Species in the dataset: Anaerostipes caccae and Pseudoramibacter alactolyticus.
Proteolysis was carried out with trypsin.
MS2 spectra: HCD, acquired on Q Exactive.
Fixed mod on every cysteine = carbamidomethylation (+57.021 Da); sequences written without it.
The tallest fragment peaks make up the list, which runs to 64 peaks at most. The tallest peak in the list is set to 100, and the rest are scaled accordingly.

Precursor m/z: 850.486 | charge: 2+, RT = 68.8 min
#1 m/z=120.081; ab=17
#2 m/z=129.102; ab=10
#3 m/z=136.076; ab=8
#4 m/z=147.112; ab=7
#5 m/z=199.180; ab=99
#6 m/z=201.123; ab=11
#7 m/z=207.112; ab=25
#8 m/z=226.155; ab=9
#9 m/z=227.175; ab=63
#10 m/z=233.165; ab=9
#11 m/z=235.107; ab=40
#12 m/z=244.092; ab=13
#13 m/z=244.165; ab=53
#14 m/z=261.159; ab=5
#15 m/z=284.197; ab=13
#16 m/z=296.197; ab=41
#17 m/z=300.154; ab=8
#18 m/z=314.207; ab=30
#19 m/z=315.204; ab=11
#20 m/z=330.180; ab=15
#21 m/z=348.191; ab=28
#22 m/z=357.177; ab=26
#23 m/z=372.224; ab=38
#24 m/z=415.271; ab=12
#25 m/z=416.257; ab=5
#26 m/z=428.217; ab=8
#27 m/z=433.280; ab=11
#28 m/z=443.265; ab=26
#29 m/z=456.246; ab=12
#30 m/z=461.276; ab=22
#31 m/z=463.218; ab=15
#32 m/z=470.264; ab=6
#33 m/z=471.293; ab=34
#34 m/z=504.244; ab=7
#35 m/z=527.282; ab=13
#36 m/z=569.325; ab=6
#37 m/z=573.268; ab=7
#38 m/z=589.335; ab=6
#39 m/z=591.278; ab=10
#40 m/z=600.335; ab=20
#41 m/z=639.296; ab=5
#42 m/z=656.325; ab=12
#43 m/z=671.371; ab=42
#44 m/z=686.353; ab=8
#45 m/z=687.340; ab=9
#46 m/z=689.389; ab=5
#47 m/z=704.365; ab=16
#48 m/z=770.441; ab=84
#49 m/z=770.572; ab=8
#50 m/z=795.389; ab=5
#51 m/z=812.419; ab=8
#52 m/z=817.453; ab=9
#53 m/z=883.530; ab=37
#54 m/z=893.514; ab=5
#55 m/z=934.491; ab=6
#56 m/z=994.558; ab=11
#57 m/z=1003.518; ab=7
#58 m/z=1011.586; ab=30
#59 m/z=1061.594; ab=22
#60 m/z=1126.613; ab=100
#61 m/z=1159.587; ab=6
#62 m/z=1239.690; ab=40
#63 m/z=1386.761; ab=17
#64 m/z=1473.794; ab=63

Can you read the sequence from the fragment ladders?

Precursor (2+) at m/z 850.486: neutral mass 1698.957 Da.

y series, reading in from the C-terminus, initial value water plus a proton (19.018):
y1 147.112: +128.094 = K
y2 244.165: +97.053 = P
y3 315.204: +71.039 = A
y4 372.224: +57.020 = G
y5 471.293: +99.069 = V
y6 600.335: +129.042 = E
y7 671.371: +71.036 = A
y8 770.441: +99.070 = V
y9 883.530: +113.089 = L/I
y10 1011.586: +128.056 = Q
y11 1126.613: +115.027 = D
y12 1239.690: +113.077 = L/I
y13 1386.761: +147.071 = F
y14 1473.794: +87.033 = S
End of the y ladder to MH+: 226.17 = a mass that would fit L/I + L/I

b ladder from the N-terminus, baseline proton = 1.007:
b2 227.175: +226.168 = a mass that would fit L/I + L/I
b3 314.207: +87.032 = S
b4 461.276: +147.069 = F
b6 689.389: +228.113 = tentatively D + L/I, or E + V, or M + P, order unknown
b7 817.453: +128.064 = Q

So far the sequence reads [226.168]SFLDQLVAEVGAPK, with masses in place of the unread parts. Mass does not tell L from I, so L stands for either.

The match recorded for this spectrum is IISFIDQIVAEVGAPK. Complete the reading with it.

226.168 = II (calculated 226.168)
Whole peptide: calculated 1698.956 Da, measured 1698.957.

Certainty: 0.99
Assignments:
147.112  y1
244.165  y2
315.204  y3
372.224  y4
471.293  y5
600.335  y6
671.371  y7
770.441  y8
883.530  y9
1011.586  y10
1126.613  y11
1239.690  y12
1386.761  y13
1473.794  y14
227.175  b2
314.207  b3
461.276  b4
689.389  b6
817.453  b7
129.102  y1-18
226.155  y2-18
994.558  y10-17
296.197  b3-18
443.265  b4-18
199.180  a2
433.280  a4
201.123  IS internal
207.112  SF-28 internal
233.165  FI-28 internal
235.107  SF internal
244.092  DQ internal
261.159  FI internal
284.197  IVA internal
300.154  VAE internal
330.180  ISF-18 internal
348.191  ISF internal
357.177  IDQ internal
456.246  DQIV internal
463.218  SFID internal
470.264  IDQI internal
504.244  FIDQ internal
120.081  imm F